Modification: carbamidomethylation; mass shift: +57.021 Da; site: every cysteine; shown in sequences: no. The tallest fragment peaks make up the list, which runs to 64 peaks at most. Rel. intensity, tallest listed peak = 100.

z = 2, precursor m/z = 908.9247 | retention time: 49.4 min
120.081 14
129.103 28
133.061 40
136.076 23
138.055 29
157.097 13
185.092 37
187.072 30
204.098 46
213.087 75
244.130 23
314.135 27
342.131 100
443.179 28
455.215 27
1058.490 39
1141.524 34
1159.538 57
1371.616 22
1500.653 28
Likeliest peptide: SPDDPNRYITPDELAN
Conf.: highly likely, 90%
Modifications: none
Formula: C77H117N21O30
Share of listed intensity explained: 87%
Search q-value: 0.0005
Fragment ions:
120.081 14 unassigned
129.103 28 unassigned
133.061 40 y1
136.076 23 immonium Y
138.055 29 unassigned
157.097 13 a2
185.092 37 b2
187.072 30 y2-NH3
204.098 46 y2
213.087 75 int(PD)
244.130 23 unassigned
314.135 27 int(TPD)
342.131 100 int(PDE)
443.179 28 int(TPDE)
455.215 27 int(PDEL)
1058.490 39 b9
1141.524 34 b10-H2O
1159.538 57 b10
1371.616 22 b12
1500.653 28 b13

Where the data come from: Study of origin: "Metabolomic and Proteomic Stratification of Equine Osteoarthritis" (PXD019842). The material is from Equus caballus. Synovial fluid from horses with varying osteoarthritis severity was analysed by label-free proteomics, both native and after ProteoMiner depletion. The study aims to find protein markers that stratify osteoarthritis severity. Digestion was done with trypsin. Instrument | Q Exactive.